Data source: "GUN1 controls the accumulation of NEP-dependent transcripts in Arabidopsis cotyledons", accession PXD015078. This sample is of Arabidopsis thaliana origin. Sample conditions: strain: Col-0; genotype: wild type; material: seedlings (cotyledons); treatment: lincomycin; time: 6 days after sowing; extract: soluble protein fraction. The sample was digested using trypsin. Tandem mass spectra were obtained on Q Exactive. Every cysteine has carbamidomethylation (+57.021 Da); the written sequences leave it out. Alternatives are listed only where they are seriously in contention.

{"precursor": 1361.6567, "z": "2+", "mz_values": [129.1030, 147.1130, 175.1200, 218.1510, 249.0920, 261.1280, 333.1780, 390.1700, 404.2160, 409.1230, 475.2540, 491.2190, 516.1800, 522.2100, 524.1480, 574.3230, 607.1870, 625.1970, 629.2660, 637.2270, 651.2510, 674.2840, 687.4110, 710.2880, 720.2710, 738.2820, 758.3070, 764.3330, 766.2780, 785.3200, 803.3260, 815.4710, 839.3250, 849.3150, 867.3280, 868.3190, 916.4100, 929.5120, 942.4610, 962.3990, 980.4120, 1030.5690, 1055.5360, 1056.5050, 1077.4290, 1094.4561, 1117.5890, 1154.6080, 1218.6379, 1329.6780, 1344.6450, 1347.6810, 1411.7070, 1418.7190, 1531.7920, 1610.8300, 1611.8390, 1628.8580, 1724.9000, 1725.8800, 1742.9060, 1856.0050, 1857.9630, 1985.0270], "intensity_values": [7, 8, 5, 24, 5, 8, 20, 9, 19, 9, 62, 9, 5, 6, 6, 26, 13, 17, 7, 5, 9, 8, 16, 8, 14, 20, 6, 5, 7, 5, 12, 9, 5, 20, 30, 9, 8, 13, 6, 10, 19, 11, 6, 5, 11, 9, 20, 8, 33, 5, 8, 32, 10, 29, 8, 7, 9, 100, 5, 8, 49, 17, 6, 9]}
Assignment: TDCTM(+15.99)LEINPLAETSTNQLVAADAK (99%)
Elemental formula: C112H188N30O44S2; Theoretical neutral mass: 2721.2837 Da; Intensity explained: 83%; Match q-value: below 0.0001; Observed mass: 2721.299 Da
Assigned peaks:
ion	m/z
y1	147.1130
y2	218.1510
y3	333.1780
y4	404.2160
y5	475.2540
y6	574.3230
y7	687.4110
y8	815.4710
y9	929.5120
y11	1117.5890
y12	1218.6379
y13	1347.6810
y14	1418.7190
y15	1531.7920
y16	1628.8580
y17	1742.9060
y19	1985.0270
b5	625.1970
b6	738.2820
b7	867.3280
b8	980.4120
b9	1094.4561
y1-H2O	129.1030
y13-H2O	1329.6780
y16-NH3	1611.8390
y17-H2O	1724.9000
y17-NH3	1725.8800
b5-H2O	607.1870
b6-CH4SO	674.2840
b6-H2O	720.2710
b7-CH4SO	803.3260
b7-H2O	849.3150
b8-CH4SO	916.4100
b8-H2O	962.3990
b9-NH3	1077.4290
a6	710.2880
internal-TM(+15.99)	249.0920
internal-M(+15.99)L	261.1280
internal-M(+15.99)LE	390.1700
internal-CTM(+15.99)	409.1230
internal-TM(+15.99)LE	491.2190
internal-CTM(+15.99)L	522.2100
internal-DCTM(+15.99)	524.1480